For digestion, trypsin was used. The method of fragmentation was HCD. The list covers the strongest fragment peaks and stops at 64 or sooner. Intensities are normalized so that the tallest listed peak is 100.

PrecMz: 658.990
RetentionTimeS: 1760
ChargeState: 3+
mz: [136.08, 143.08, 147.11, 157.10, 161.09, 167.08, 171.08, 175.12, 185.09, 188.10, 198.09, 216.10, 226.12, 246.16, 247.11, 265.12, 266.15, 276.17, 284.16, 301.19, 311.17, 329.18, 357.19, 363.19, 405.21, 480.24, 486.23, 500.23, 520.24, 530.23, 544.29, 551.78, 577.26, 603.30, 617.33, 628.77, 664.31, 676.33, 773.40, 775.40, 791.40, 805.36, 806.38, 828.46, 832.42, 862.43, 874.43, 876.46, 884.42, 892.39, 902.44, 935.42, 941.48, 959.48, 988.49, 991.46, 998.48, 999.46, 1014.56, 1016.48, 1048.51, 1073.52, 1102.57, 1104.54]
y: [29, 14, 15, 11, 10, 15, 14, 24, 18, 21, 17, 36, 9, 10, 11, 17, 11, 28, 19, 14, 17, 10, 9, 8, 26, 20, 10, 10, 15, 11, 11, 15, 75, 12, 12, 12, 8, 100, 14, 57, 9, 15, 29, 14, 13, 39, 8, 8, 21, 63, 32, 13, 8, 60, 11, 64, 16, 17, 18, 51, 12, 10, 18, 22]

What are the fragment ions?
175.12 [y1 +R], 276.17 [y2 +T], 405.21 [y3 +E], 520.24 [y4 +D], 577.26 [y5 +G], 676.33 [y6 +V], 775.40 [y7 +V], 862.43 [y8 +S], 959.48 [y9 +P], 480.24 [y9²⁺], 1073.52 [y10 +N], 902.44 [b7], 1016.48 [b8 +N], 544.29 [b4-H2O], 884.42 [b7-H2O], 998.48 [b8-H2O], 999.46 [b8-NH3], 500.23 [b8-NH3²⁺], 265.12 [a2], 988.49 [a8], 157.10 [int VG], 167.08 [int PS-H2O], 185.09 [int PS], 226.12 [int PQ], 266.15 [int PSV-H2O], 284.16 [int PSV], 136.08 [imm Y]

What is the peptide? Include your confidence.
1) EYLRDPQNPSVVGDETR (prob. 99%)

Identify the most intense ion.
The ion y6 accounts for m/z 676.33: the last 6 residues (VGDETR), charge 1+.

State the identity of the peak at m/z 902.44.
The annotation at m/z 902.44 is b7, which stands for the first 7 residues (EYLRDPQ), charge 1+.

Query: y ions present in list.
y1, y2, y3, y4, y5, y6, y7, y8, y9 and y10.